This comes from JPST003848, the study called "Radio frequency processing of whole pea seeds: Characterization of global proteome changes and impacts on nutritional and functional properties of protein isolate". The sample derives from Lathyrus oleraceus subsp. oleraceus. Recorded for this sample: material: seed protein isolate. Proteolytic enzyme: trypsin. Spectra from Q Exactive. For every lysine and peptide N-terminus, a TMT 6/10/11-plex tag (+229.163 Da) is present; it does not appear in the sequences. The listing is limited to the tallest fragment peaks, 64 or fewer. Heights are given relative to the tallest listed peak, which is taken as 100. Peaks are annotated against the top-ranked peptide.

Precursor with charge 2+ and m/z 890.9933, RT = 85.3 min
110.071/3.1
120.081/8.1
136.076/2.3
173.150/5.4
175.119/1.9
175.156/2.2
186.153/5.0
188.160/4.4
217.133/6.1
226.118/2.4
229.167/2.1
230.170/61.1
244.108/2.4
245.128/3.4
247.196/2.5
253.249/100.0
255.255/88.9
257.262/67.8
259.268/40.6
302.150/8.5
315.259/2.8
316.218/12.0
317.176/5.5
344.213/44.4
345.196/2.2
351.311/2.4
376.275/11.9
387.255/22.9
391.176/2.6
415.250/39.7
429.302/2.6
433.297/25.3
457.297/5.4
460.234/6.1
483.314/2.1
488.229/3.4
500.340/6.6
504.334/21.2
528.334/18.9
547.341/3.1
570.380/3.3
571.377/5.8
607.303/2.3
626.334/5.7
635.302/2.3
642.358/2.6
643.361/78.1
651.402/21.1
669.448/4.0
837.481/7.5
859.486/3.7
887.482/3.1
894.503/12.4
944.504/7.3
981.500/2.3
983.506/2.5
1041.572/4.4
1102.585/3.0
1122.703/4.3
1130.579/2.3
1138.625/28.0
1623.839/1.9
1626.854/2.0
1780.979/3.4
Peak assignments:
376.275 → y1 +K
433.297 → y2 +G
504.334 → y3 +A
651.402 → y4 +F
837.481 → y5 +W
894.503 → y6 +G
1041.572 → y7 +F
1138.625 → y8 +P
344.213 → b1 +N
415.250 → b2 +A
528.334 → b3 +L
643.361 → b4 +D
887.482 → b6 +PF
944.504 → b7 +G
1130.579 → b8 +W
626.334 → b4-NH3
316.218 → a1
387.255 → a2
500.340 → a3
859.486 → a6
1102.585 → a8
1780.979 → prec
217.133 → internal PF-CO
244.108 → internal GW
245.128 → internal PF
302.150 → internal PFG
391.176 → internal FGW
488.229 → internal PFGW
635.302 → internal PFGWF
120.081 → immonium F
230.170 → tag ion
Best match: NALDPFGWFAGK - 99%
Error: +0.4 ppm; Matched intensity: 55%; From protein: Peroxygenase (KIW84_063752, A0A9D4W9R0); Species: Pisum sativum; Observed mass: 1779.972 Da